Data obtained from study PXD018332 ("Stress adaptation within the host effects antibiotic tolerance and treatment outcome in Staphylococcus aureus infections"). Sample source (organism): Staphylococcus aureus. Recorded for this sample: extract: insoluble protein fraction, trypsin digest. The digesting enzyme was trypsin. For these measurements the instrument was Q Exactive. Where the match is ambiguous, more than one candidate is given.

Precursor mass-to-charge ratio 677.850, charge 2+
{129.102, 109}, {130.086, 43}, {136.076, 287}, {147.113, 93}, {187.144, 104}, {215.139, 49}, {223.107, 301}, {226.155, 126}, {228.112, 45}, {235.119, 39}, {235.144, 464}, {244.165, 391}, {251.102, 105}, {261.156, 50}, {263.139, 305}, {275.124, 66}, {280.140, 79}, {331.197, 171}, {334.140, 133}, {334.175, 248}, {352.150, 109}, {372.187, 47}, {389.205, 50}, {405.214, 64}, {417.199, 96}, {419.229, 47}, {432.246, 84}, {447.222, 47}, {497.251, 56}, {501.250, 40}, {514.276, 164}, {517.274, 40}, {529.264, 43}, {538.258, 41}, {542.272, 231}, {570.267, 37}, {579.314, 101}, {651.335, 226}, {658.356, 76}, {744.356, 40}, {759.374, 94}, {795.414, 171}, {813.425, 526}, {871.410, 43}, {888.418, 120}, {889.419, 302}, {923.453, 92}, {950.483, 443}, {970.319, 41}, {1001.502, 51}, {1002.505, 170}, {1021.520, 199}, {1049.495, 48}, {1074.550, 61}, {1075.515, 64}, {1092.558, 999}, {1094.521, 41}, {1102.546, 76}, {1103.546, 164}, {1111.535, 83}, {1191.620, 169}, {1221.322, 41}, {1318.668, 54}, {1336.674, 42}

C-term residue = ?
Lysine [K].

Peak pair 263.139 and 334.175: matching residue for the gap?
Spacing 71.036 -> alanine (A), residue mass 71.037.

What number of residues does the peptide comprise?
Peptide length = 12 residues.

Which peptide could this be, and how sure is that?
YVAAHHPFTSPK
P(correct): 95%

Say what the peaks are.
[(147.113, "y1 +K"), (244.165, "y2 +P"), (331.197, "y3 +S"), (432.246, "y4 +T"), (579.314, "y5 +F"), (813.425, "y7 +HP"), (950.483, "y8 +H"), (1021.520, "y9 +A"), (1092.558, "y10 +A"), (1191.620, "y11 +V"), (263.139, "b2 +YV"), (334.175, "b3 +A"), (405.214, "b4 +A"), (542.272, "b5 +H"), (923.453, "b8 +HPF"), (1111.535, "b10 +TS"), (129.102, "y1-H2O"), (130.086, "y1-NH3"), (226.155, "y2-H2O"), (658.356, "y6-H2O"), (795.414, "y7-H2O"), (1074.550, "y10-H2O"), (235.144, "a2"), (514.276, "a5"), (235.119, "HP internal"), (275.124, "HH internal"), (280.140, "AAH internal"), (417.199, "AAHH internal"), (136.076, "immonium Y")]

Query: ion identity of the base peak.
Peak at m/z 1092.558, assigned y10: the last 10 residues (AAHHPFTSPK), charge 1+.

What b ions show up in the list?
b2, b3, b4, b5, b8 and b10.